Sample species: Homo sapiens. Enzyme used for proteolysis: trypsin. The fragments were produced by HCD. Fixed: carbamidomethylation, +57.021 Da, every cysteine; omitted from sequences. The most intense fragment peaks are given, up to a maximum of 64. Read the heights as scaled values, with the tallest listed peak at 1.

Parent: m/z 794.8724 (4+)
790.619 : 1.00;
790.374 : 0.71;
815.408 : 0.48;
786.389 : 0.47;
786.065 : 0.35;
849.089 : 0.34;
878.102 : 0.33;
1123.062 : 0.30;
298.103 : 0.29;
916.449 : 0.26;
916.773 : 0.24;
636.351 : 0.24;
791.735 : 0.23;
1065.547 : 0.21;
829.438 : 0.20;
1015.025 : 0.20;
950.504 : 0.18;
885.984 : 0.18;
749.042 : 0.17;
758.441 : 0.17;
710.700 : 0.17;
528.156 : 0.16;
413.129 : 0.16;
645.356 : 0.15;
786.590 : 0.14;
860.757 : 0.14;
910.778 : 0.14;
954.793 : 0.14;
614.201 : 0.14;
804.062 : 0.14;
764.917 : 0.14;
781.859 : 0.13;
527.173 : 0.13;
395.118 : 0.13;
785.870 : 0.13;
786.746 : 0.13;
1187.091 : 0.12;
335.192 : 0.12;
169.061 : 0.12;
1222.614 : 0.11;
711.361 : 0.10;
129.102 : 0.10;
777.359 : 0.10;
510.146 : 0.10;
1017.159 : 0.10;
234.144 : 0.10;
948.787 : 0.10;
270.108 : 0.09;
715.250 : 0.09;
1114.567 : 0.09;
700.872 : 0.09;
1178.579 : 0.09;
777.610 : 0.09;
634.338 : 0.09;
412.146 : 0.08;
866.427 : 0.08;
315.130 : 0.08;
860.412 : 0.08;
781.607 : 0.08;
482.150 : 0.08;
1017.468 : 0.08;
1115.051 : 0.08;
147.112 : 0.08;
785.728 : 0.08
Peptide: QGEDN[+0.9840]STAQDTEELEKEIREDLPVNTSK [0.85]; else QGEDNSTAQDTEELEKEIREDLPVNTSK picked at isotope +1 [0.05]
The extra dalton could be deamidation or an isotope peak.
PTMs: deamidation on N5
Theoretical neutral mass: 3175.4641 Da
Intensity explained: 69%
Organism: Homo sapiens
What each peak is under the best match:
790.619 : 1.00 <parent-NH3 4+>;
790.374 : 0.71 <parent-H2O 4+>;
815.408 : 0.48 <y21 3+>;
786.389 : 0.47 <unknown>;
786.065 : 0.35 <unknown>;
849.089 : 0.34 <y22 3+>;
878.102 : 0.33 <y23 3+>;
1123.062 : 0.30 <y19 2+>;
298.103 : 0.29 <b3-NH3>;
916.449 : 0.26 <y24 3+>;
916.773 : 0.24 <unknown>;
636.351 : 0.24 <y11 2+>;
791.735 : 0.23 <y20 3+>;
1065.547 : 0.21 <y18 2+>;
829.438 : 0.20 <y14 2+>;
1015.025 : 0.20 <y17 2+>;
950.504 : 0.18 <y16 2+>;
885.984 : 0.18 <y15 2+>;
749.042 : 0.17 <y19 3+>;
758.441 : 0.17 <y7>;
710.700 : 0.17 <y18 3+>;
528.156 : 0.16 <b5-NH3>;
413.129 : 0.16 <b4-NH3>;
645.356 : 0.15 <y6>;
786.590 : 0.14 <unknown>;
860.757 : 0.14 <unknown>;
910.778 : 0.14 <unknown>;
954.793 : 0.14 <y25 3+>;
614.201 : 0.14 <b6-H2O>;
804.062 : 0.14 <unknown>;
764.917 : 0.14 <y13 2+>;
781.859 : 0.13 <unknown>;
527.173 : 0.13 <b5-H2O>;
395.118 : 0.13 <unknown>;
785.870 : 0.13 <unknown>;
786.746 : 0.13 <unknown>;
1187.091 : 0.12 <y20 2+>;
335.192 : 0.12 <y3>;
169.061 : 0.12 <b2-NH3>;
1222.614 : 0.11 <y21 2+>;
711.361 : 0.10 <unknown>;
129.102 : 0.10 <y1-H2O>;
777.359 : 0.10 <unknown>;
510.146 : 0.10 <unknown>;
1017.159 : 0.10 <unknown>;
234.144 : 0.10 <y2>;
948.787 : 0.10 <unknown>;
270.108 : 0.09 <unknown>;
715.250 : 0.09 <b7-H2O>;
1114.567 : 0.09 <unknown>;
700.872 : 0.09 <y12 2+>;
1178.579 : 0.09 <y20-NH3 2+>;
777.610 : 0.09 <unknown>;
634.338 : 0.09 <unknown>;
412.146 : 0.08 <b4-H2O>;
866.427 : 0.08 <unknown>;
315.130 : 0.08 <b3>;
860.412 : 0.08 <unknown>;
781.607 : 0.08 <unknown>;
482.150 : 0.08 <unknown>;
1017.468 : 0.08 <unknown>;
1115.051 : 0.08 <unknown>;
147.112 : 0.08 <y1>;
785.728 : 0.08 <unknown>